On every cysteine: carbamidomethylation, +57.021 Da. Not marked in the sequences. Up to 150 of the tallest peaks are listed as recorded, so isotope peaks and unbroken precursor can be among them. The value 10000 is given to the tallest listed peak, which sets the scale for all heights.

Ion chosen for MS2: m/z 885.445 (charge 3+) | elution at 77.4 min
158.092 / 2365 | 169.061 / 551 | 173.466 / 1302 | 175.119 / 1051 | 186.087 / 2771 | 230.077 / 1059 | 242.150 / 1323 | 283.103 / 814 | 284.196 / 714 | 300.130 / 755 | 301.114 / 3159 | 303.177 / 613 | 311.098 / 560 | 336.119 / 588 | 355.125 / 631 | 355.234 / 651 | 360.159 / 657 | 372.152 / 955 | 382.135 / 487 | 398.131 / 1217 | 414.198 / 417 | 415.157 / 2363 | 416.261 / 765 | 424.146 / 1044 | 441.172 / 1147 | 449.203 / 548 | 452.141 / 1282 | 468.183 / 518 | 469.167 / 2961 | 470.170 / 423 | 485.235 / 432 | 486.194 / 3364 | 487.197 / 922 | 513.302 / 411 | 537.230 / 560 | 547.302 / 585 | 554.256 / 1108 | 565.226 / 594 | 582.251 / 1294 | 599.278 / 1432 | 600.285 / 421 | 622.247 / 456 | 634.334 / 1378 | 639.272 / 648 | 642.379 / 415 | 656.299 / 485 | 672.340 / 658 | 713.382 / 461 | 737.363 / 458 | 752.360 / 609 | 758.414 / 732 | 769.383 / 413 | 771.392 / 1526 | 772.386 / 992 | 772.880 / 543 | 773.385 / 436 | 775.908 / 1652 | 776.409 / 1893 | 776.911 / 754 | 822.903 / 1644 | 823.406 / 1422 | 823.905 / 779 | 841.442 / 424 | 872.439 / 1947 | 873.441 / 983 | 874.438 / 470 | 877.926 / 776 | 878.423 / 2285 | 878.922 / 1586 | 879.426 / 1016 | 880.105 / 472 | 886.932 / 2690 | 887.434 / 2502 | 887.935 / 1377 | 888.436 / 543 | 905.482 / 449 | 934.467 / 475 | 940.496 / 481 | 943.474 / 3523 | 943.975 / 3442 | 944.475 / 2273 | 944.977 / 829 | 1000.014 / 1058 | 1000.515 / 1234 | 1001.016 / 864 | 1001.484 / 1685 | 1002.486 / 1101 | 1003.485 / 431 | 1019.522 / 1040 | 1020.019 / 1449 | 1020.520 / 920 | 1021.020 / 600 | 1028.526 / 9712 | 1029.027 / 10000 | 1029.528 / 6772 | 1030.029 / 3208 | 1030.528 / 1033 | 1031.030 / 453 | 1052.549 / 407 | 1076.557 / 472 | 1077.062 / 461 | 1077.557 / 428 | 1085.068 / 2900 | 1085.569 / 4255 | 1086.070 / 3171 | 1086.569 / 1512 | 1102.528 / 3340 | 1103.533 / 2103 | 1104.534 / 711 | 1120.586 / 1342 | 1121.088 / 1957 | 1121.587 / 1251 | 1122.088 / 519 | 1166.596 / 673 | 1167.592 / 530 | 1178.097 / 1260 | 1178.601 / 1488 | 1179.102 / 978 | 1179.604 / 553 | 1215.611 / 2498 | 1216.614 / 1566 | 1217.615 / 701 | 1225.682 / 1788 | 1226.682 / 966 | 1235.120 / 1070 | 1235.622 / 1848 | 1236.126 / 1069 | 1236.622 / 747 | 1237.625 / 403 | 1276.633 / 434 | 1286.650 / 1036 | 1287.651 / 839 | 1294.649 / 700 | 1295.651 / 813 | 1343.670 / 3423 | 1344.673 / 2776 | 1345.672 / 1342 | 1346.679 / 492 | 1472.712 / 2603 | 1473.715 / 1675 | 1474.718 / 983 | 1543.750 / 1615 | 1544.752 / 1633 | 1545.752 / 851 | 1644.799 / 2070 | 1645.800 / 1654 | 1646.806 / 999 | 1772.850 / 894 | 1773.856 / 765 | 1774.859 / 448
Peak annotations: no assignments
Possible sequences: no peptide assigned
Precursor neutral mass: 2653.313 Da

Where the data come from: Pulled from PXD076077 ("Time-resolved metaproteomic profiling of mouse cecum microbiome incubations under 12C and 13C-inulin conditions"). Proteins were subjected to digestion with trypsin. Instrument used: Orbitrap Fusion. Fragmentation used: HCD.